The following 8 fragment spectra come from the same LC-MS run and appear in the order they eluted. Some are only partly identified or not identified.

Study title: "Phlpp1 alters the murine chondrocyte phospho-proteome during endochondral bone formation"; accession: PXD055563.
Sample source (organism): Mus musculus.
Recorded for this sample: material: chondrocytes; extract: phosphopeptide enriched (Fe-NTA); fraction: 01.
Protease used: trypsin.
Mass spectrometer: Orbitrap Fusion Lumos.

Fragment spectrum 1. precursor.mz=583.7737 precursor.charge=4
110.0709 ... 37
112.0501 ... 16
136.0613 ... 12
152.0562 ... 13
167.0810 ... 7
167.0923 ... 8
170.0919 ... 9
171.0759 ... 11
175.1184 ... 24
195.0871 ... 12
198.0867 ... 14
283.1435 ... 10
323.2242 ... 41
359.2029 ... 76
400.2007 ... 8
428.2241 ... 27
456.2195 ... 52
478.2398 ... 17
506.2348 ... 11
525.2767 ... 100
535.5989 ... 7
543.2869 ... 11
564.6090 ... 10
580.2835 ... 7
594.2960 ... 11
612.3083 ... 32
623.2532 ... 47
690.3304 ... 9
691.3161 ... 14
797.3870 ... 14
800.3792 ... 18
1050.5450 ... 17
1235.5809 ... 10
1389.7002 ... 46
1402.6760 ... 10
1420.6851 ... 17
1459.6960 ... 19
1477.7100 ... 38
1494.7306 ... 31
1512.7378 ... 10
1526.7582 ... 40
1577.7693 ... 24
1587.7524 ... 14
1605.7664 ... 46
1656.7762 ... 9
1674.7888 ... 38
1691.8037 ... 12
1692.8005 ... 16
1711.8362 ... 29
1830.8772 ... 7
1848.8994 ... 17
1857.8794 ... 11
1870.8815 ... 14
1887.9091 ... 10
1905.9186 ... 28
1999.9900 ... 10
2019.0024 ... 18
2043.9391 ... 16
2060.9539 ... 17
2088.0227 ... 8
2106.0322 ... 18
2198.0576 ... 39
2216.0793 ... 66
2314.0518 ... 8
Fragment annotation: immonium H at 110.0709, y1 at 175.1184, y3 at 359.2029, y4-H3PO4 at 428.2241, y5-H3PO4 at 525.2767, y6-H3PO4 at 612.3083, y5 at 623.2532, y8-H3PO4 at 797.3870, b12-NH3 at 1420.6851, b13-NH3 at 1477.7100, b13 at 1494.7306, b14-NH3 at 1605.7664, b15-H2O at 1691.8037, b15-NH3 at 1692.8005
Best candidate: (+304.21)-QSLGHGQHGSGSGQSPS(+79.97)PSR (confidence 0.90)
Order not fixed by the main ion series: Q1-G13, Q14-S15, P16-S17, P18-S19

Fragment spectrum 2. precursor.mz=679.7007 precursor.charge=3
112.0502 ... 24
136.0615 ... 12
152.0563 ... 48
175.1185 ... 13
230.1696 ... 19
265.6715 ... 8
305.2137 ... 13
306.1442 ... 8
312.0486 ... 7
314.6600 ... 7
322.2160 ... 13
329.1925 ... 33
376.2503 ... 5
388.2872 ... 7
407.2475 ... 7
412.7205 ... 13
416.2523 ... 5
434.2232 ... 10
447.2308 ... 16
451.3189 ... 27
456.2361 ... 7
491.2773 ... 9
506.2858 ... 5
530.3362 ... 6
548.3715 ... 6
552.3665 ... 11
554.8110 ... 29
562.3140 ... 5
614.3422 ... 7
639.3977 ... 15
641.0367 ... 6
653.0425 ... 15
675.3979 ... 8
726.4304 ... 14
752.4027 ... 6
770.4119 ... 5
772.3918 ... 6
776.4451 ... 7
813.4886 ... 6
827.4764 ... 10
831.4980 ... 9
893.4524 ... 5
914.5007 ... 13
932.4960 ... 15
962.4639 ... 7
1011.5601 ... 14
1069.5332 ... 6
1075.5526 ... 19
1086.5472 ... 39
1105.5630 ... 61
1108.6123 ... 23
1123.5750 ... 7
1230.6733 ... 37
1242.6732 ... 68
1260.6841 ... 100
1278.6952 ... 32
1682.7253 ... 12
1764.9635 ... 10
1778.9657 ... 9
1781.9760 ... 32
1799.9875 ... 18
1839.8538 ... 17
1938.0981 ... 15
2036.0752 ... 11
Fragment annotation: b2-H3PO4²⁺ at 265.6715, whole tag at 305.2137, b2-NH3²⁺ at 306.1442, b2²⁺ at 314.6600, b3-H3PO4²⁺ at 322.2160, b4-H2O²⁺ at 412.7205, b5-H3PO4²⁺ at 416.2523, y1 at 451.3189, b5-H2O²⁺ at 456.2361, y7²⁺ at 506.2858, b2-H3PO4 at 530.3362, y2 at 552.3665, y8²⁺ at 554.8110, y3 at 639.3977, y4 at 726.4304, y5 at 827.4764, b5-H3PO4 at 831.4980, y6 at 914.5007, y7 at 1011.5601, b7-H2O at 1105.5630, y8 at 1108.6123, b7 at 1123.5750
Best candidate: (+304.21)-RS(+79.97)ITSPPSTSSTK(+304.21) (confidence 0.95)
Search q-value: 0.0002
Order not fixed by the main ion series: R1-S2, I3-S5

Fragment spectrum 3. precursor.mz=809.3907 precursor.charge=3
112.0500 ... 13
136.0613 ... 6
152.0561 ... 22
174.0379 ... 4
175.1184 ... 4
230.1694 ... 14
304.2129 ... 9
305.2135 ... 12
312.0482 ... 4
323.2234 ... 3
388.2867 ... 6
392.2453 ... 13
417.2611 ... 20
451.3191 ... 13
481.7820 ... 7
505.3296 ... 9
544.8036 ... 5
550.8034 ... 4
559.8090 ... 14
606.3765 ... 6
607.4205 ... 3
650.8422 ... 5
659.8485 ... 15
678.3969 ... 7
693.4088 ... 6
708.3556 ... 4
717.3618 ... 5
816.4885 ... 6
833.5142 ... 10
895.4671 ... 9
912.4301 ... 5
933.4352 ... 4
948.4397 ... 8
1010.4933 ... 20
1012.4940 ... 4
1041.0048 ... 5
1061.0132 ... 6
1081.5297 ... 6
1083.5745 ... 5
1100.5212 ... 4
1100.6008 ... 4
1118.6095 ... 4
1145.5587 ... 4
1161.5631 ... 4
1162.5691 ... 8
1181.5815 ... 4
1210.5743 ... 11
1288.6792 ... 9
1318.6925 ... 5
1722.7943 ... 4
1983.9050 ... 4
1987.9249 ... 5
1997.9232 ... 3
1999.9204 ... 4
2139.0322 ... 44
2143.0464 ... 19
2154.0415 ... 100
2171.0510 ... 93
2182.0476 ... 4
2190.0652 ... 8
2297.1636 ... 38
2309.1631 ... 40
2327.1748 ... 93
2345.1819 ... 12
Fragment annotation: y2²⁺ at 304.2129, whole tag at 305.2135, b1 at 392.2453, y4²⁺ at 417.2611, y1 at 451.3191, y5²⁺ at 481.7820, b2 at 505.3296, y7-H3PO4²⁺ at 559.8090, b3 at 606.3765, y2 at 607.4205, y9-H3PO4²⁺ at 659.8485, b4 at 693.4088, y10-H3PO4²⁺ at 717.3618, y4-NH3 at 816.4885, y4 at 833.5142, b6 at 895.4671, y14-H3PO4²⁺ at 912.4301, b7 at 1010.4933, b8 at 1081.5297, y7-H3PO4 at 1118.6095, b9 at 1210.5743, y9-H3PO4 at 1318.6925, y13-H3PO4 at 1722.7943
Best candidate: (+304.21)-SLTSSDDAESS(+79.97)EPERK(+304.21) (confidence 0.60); else (+304.21)-SLTSSDDAES(+79.97)SEPERK(+304.21) (confidence 0.35)

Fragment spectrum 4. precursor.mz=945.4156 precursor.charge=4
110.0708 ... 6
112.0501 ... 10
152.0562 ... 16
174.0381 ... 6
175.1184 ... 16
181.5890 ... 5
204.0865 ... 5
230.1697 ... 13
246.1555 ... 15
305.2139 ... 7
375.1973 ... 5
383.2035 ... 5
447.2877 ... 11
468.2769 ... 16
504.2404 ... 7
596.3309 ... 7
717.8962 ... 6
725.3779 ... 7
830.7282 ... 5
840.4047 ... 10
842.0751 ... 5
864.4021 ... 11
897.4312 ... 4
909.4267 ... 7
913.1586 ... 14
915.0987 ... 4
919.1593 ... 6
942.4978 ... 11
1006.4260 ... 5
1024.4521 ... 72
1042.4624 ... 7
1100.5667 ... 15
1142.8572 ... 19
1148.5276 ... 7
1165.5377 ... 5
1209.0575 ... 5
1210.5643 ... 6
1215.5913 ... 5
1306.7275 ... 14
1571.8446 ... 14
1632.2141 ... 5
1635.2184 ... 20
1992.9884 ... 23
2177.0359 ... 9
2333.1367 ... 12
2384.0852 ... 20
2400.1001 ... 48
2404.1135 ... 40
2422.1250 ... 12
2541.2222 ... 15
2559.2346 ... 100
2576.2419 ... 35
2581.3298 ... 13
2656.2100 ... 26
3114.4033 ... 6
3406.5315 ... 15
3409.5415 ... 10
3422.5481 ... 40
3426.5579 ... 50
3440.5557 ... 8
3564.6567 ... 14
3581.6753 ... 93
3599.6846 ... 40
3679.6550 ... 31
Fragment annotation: immonium H at 110.0708, y1 at 175.1184, y2 at 246.1555, whole tag at 305.2139, y3 at 375.1973, internal PER at 383.2035, b1 at 468.2769, y4 at 504.2404, b2 at 596.3309, y9²⁺ at 717.8962, b3 at 725.3779, b4 at 840.4047, b5-H3PO4 at 909.4267, b6-H3PO4 at 1024.4521, y8 at 1306.7275, y10 at 1571.8446, y13 at 1992.9884, y15-H3PO4 at 2177.0359, y16-H3PO4 at 2333.1367, y18-H3PO4 at 2559.2346
Best candidate: (+304.21)-YQEDS(+79.97)DPERS(+79.97)DYEEHQLQK(+304.21)EEEAR (confidence 0.99)
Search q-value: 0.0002
Order not fixed by the main ion series: S5-D11, Y12-E14, L17-E20

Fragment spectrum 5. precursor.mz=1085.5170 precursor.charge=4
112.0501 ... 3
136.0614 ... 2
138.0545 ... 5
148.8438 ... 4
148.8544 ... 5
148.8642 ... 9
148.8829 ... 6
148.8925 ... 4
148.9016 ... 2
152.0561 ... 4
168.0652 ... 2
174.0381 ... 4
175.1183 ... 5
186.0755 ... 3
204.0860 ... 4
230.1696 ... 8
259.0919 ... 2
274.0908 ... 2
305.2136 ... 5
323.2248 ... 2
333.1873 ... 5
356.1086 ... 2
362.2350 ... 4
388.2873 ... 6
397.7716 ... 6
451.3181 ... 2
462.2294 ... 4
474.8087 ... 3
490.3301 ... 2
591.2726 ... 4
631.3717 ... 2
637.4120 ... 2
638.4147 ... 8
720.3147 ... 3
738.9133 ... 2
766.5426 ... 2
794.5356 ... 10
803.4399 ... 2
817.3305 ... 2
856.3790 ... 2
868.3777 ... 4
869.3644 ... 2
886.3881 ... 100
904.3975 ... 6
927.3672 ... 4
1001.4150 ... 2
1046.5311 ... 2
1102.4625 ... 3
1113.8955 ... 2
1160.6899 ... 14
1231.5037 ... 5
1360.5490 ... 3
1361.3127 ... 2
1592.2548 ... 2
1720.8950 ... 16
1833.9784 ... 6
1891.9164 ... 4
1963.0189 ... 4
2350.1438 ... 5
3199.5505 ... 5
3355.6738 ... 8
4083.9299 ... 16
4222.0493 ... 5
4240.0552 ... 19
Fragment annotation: y1 at 175.1183, internal EE at 259.0919, whole tag at 305.2136, y3 at 333.1873, b1 at 362.2350, b2²⁺ at 397.7716, y4 at 462.2294, b4²⁺ at 474.8087, y5 at 591.2726, b7²⁺ at 631.3717, y6 at 720.3147, b9²⁺ at 738.9133, a2 at 766.5426, b2 at 794.5356, b10²⁺ at 803.4399, y8-H3PO4 at 886.3881, y9-H3PO4 at 1001.4150, b14²⁺ at 1046.5311, y10-H3PO4 at 1102.4625, b6 at 1160.6899, y11-H3PO4 at 1231.5037, y12-H3PO4 at 1360.5490, b11 at 1720.8950, b12 at 1833.9784, y14-H3PO4 at 1891.9164, b13 at 1963.0189, b16 at 2350.1438, b22 at 3355.6738
Best candidate: (+304.21)-GK(+304.21)PGPDTQSEDIEEEEVK(+304.21)EETDPS(+79.97)EEESAR (confidence 0.90); else (+304.21)-GK(+304.21)PGPDTQSEDIEEEEVK(+304.21)EET(+79.97)DPSEEESAR (confidence 0.05)
Order not fixed by the main ion series: P3-G4, P5-D6, Q8-S9, V17-D22, P23-S24, S28-A29

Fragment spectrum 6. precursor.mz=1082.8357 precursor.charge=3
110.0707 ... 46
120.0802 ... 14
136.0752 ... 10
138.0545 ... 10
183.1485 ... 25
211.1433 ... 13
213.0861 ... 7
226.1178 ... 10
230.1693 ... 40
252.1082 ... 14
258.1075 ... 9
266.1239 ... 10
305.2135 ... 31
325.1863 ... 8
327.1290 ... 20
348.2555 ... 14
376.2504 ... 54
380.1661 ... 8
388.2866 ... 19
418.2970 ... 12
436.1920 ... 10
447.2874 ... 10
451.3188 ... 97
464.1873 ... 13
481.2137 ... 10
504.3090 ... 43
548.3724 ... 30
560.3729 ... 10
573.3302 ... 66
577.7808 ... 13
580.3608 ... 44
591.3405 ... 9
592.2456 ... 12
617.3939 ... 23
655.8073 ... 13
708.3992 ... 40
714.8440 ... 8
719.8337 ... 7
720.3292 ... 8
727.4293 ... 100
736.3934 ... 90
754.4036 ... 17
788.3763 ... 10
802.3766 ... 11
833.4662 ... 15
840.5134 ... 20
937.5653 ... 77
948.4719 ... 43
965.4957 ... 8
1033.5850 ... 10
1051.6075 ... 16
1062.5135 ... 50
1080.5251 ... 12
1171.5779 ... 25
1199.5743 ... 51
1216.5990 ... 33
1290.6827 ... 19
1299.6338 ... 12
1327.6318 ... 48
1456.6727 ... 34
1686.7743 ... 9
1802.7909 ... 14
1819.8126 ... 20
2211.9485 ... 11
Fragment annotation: immonium H at 110.0707, immonium F at 120.0802, immonium Y at 136.0752, internal PI-CO at 183.1485, internal PI at 211.1433, internal PD at 213.0861, internal NH at 252.1082, internal QE at 258.1075, internal HQ at 266.1239, whole tag at 305.2135, internal NPI at 325.1863, internal PDN at 327.1290, a1 at 348.2555, b1 at 376.2504, internal NHQ at 380.1661, y1 at 451.3188, internal PDNH at 464.1873, b2 at 504.3090, b3-H3PO4 at 573.3302, y2 at 580.3608, internal PDNHQ at 592.2456, y3 at 727.4293, b4-H3PO4 at 736.3934, b11-H3PO4²⁺ at 802.3766, y4 at 840.5134, y5 at 937.5653, b6-H3PO4 at 948.4719, y6 at 1051.6075, b7-H3PO4 at 1062.5135, b8-H3PO4 at 1199.5743, b9-H3PO4 at 1327.6318, b10-H3PO4 at 1456.6727, b13-H3PO4 at 1819.8126, b16-H3PO4 at 2211.9485
Best candidate: (+304.21)-AQS(+79.97)YPDNHQEFTDYDNPIFEK(+304.21) (confidence 0.99)
Order not fixed by the main ion series: S3-D15

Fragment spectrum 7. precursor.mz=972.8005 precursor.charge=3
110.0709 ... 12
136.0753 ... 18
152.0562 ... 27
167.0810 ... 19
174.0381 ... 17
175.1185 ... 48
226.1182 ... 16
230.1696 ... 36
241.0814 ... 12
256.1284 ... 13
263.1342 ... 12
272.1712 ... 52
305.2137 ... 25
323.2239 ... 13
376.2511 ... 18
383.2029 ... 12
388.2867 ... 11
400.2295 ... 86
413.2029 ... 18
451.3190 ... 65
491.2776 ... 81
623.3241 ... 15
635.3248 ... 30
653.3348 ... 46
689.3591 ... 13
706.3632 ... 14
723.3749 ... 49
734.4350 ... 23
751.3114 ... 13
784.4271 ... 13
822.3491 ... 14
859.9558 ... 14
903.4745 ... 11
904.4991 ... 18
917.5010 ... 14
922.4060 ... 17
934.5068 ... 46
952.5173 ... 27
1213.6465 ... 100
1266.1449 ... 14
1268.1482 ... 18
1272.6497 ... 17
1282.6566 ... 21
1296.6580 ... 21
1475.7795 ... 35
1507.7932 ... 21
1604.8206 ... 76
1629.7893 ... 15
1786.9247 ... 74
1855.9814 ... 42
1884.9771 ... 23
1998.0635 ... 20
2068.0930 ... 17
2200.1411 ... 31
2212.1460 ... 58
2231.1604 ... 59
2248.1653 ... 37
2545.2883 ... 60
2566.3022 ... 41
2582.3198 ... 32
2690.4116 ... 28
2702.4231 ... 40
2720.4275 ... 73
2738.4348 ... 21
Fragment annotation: immonium Y at 136.0753, y1 at 175.1185, internal APS at 256.1284, whole tag at 305.2137, b1 at 376.2511, y3-NH3 at 383.2029, y3 at 400.2295, internal PSLD at 413.2029, b2 at 491.2776, y6-H3PO4 at 653.3348, y6 at 751.3114, b5-NH3 at 784.4271, y7 at 822.3491, y9-H3PO4 at 934.5068, b9 at 1213.6465, b11 at 1475.7795, b12 at 1604.8206, b14-H3PO4 at 1786.9247, b17-H3PO4 at 2068.0930
Best candidate: (+304.21)-ADGPRPSLDYVELS(+79.97)PLAPSS(+79.97)PQR (confidence 0.85); else (+304.21)-ADGPRPSLDYVELS(+79.97)PLAPS(+79.97)SPQR (confidence 0.05)
Order not fixed by the main ion series: G3-D9, Y10-V11, L13-L16, P18-S20, P21-Q22

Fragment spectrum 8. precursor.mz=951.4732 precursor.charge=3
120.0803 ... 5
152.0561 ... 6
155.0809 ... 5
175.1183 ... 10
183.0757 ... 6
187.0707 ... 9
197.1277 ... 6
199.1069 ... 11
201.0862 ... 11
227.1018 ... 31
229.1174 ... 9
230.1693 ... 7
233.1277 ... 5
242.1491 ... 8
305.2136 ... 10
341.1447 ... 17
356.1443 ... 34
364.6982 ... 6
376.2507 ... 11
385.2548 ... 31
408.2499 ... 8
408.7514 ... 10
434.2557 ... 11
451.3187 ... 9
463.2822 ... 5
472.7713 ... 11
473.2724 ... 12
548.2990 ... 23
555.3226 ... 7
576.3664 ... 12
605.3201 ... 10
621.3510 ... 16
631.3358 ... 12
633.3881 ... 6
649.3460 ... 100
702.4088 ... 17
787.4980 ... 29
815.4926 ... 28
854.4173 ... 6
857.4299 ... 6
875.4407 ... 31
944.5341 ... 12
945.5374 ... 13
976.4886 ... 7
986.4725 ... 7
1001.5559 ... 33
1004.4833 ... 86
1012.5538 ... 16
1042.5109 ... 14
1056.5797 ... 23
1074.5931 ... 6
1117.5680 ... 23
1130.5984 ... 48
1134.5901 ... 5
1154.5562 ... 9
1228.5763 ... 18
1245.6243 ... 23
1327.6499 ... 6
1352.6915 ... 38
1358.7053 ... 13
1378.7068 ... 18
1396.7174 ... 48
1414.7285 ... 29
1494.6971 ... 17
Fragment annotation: y1 at 175.1183, internal TP at 199.1069, internal PE at 227.1018, internal LQ at 242.1491, whole tag at 305.2136, internal PEN at 341.1447, internal PEE at 356.1443, y3 at 385.2548, b1 at 434.2557, b2 at 548.2990, y5-H3PO4 at 555.3226, a3 at 621.3510, b3-H2O at 631.3358, b3 at 649.3460, b5-H2O at 857.4299, b5 at 875.4407, a6 at 976.4886, b6-H2O at 986.4725, b6 at 1004.4833, y9-H3PO4 at 1056.5797, b7 at 1117.5680, y9 at 1154.5562, b8 at 1245.6243, b9 at 1358.7053, y12-H3PO4 at 1396.7174, y12 at 1494.6971
Best candidate: (+304.21)-ENTPEELQLPENPYLQTS(+79.97)PLR (confidence 0.80); else (+304.21)-ENTPEELQLPENPYLQT(+79.97)SPLR (confidence 0.15)